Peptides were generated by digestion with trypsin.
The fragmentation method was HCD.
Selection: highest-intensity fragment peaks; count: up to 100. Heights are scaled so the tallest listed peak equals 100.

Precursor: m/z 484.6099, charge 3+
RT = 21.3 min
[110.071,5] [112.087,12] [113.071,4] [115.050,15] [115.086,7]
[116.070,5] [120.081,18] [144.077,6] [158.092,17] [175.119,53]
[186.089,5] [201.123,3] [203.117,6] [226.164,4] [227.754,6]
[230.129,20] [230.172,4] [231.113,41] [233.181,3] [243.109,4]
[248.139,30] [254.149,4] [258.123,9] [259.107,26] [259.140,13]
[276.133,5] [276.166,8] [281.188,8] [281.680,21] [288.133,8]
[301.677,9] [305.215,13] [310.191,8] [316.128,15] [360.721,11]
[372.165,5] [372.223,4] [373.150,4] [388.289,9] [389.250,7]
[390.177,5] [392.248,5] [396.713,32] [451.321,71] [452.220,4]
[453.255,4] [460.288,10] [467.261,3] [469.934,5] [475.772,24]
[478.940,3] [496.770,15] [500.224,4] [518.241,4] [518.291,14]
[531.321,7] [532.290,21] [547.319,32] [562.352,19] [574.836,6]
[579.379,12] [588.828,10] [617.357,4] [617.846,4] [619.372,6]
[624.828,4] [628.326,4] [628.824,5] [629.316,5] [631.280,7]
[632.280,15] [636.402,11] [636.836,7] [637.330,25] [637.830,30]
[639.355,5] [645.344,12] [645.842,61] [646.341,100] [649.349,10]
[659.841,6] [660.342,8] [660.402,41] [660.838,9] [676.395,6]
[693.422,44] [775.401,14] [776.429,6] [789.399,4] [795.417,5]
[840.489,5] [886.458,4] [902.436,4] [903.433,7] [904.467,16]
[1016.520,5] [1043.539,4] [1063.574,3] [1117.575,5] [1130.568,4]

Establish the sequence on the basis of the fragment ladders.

The precursor ion (m/z 484.6099, charge 3+) has a neutral mass of 1450.808 Da.

The y series goes from the C-terminus, and its starting value is water plus a proton (19.018):
y1 175.119: +156.101 = R
y2 276.166: +101.047 = T
y3 389.250: +113.084 = L/I
y4 460.288: +71.038 = A
y5 547.319: +87.031 = S
y6 660.402: +113.083 = L/I
y8 904.467: +244.065 = a gap that could be D + E
Going from the last y ion to the whole peptide (MH+): 547.35 = a gap that could be R + S, after taking off the terminal +304.21

b ladder (N-terminus first), start = proton (1.007):
b1 392.248: +391.241 = S with the terminal +304.21
b 1063.574: +671.326 = a gap, not read here
Between the last b ion and the whole peptide (MH+ - H2O): 370.23 = a gap, not read here

Between the cleavages of b 392.248 and y 904.467, by the precursor mass: 156.11 = R

These steps get as far as [+304.2071]-SR[244.065]LSALTR, leaving the gaps open. Leu and Ile weigh the same, so both are written L.

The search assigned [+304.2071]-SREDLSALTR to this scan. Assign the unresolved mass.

ED accounts for the 244.065 gap (calc. 244.070).
Total: 1450.806 Da calculated, 1450.808 Da from the precursor.

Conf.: 0.99
Marked peaks: 175.12 y1 | 660.40 y6 | 396.71 b4++ | 547.32 y5 | 532.29 b7++ | 158.09 y1-NH3 | 904.47 y8 | 496.77 b6++ | 259.14 y2-NH3 | 305.22 cleaved tag | 112.09 imm. R-NH3 | 460.29 y4 | 588.83 b8++ | 276.17 y2 | 531.32 b2-NH3 | 389.25 y3 | 392.25 b1 | 639.36 b9++ | 886.46 y8-H2O | 372.22 y3-NH3 | 453.26 b5++ | 1043.54 y9-NH3 | 1063.57 b7